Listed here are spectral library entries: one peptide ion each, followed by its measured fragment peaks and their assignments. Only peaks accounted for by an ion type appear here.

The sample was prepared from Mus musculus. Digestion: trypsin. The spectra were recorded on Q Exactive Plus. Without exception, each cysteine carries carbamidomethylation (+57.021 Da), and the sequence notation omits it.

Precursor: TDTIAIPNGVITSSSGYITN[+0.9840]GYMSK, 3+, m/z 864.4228
187.144	20	int. TI-CO
197.129	14	int. TI-H2O
215.138	24	int. TI
217.081	37	b2
234.144	43	y2
269.125	20	int. PNG
284.133	13	y5-H2O++
286.177	20	int. TIA
300.118	52	b3-H2O
318.129	22	b3
365.183	12	y3
368.191	72	int. PNGV
431.213	13	b4
481.275	43	int. PNGVI
484.240	56	b5-H2O
502.252	60	b5
585.268	74	y5
597.320	16	b6-H2O
615.332	21	b6
700.295	88	y6
801.342	100	y7
979.966	12	y19-H2O++
988.962	19	y19++
1134.506	40	y10
1308.569	15	y12
1395.601	42	y13
1496.650	24	y14
Conf.: 0.99

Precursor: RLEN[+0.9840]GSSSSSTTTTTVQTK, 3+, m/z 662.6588
147.113	46	y1
175.106	11	int. TT-CO
185.092	48	int. TT-H2O
201.123	9	int. TV
203.102	12	int. TT
230.113	12	int. QT
248.160	43	y2
358.207	40	y3-H2O
359.193	27	y3-NH3
364.170	9	b7-H2O++
376.216	49	y3
399.233	25	b3
407.686	22	b8-H2O++
451.202	11	b9-H2O++
475.285	31	y4
514.264	53	b4
571.285	27	b5
576.338	53	y5
595.765	12	b12-H2O++
640.302	12	b6-H2O
646.296	13	b13-H2O++
658.314	34	b6
677.381	100	y6
727.339	35	b7-H2O
745.342	48	b7
778.431	100	y7
814.373	46	b8-H2O
832.379	56	b8
879.484	60	y8
891.417	10	a9
901.404	45	b9-H2O
902.393	14	b9-NH3
919.413	58	b9
980.521	27	y9
988.433	44	b10-H2O
1006.459	38	b10
1067.549	11	y10
1089.476	23	b11-H2O
Conf.: 0.99